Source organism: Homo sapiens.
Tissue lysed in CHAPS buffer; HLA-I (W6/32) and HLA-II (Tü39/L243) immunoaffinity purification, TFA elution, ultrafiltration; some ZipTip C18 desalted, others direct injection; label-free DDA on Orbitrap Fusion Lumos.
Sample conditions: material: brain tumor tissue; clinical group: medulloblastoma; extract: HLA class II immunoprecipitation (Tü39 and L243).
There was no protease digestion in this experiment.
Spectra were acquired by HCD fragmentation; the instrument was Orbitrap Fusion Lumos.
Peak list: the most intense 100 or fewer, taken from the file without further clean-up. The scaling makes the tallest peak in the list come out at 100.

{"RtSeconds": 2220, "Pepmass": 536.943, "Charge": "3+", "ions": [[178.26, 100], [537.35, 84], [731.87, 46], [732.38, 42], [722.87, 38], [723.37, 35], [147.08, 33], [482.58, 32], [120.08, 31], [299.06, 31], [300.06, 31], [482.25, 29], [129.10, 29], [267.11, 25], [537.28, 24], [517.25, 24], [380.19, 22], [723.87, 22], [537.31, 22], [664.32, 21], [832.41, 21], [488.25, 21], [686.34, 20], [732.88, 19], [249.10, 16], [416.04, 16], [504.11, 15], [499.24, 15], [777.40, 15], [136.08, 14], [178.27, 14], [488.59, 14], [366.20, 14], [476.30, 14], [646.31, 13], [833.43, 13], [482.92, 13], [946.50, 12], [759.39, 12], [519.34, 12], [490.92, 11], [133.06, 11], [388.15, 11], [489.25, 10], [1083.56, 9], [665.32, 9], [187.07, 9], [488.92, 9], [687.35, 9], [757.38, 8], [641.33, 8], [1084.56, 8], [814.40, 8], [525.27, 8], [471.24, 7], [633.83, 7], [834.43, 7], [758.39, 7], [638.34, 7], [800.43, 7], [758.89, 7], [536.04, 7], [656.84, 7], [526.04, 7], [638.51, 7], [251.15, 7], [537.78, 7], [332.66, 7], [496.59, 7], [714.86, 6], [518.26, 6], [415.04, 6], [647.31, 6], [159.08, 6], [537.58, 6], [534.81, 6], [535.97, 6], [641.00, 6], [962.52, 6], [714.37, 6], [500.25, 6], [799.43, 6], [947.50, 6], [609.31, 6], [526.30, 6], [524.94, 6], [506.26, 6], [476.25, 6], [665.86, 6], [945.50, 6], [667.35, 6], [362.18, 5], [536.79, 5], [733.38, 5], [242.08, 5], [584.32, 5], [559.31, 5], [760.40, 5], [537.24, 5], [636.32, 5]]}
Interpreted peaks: y2 (147.08); y9 (832.41); y10 (945.50); b2 (267.11); b3 (380.19); b4 (517.25); b5 (664.32); b5²⁺ (332.66); b6 (777.40); b8 (962.52); b13²⁺ (731.87); y5-H2O (388.15); y8-H2O (757.38); y9-H2O (814.40); b2-H2O (249.10); b3-H2O (362.18); b4-H2O (499.24); b5-H2O (646.31); b6-H2O (759.39); b13-H2O²⁺ (722.87); a4 (489.25); a5 (636.32); imm. F (120.08); b4-H2O M+1 (500.25); b4 M+1 (518.26); b5-H2O M+1 (647.31); b13-H2O²⁺ M+1 (723.37); b13-H2O²⁺ M+2 (723.87); b13²⁺ M+1 (732.38); b13²⁺ M+2 (732.88); b13²⁺ M+3 (733.38); y8-H2O M+1 (758.39); b6-H2O M+1 (760.40)
Peptide call: EHIHFIGKIQGSDAG
Estimated probability: 99%
Modified residues: none
Elemental formula: C71H109N21O22
Share of listed intensity explained: 39%
Bond coverage: 7 of 14
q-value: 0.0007
From protein: Ectonucleoside triphosphate diphosphohydrolase 1 (ENTPD1, P49961)
Taxon: Homo sapiens
Precursor neutral mass: 1607.807 Da
Order taken from the database: E1-H2, G7-K8, I9-D13, A14-G15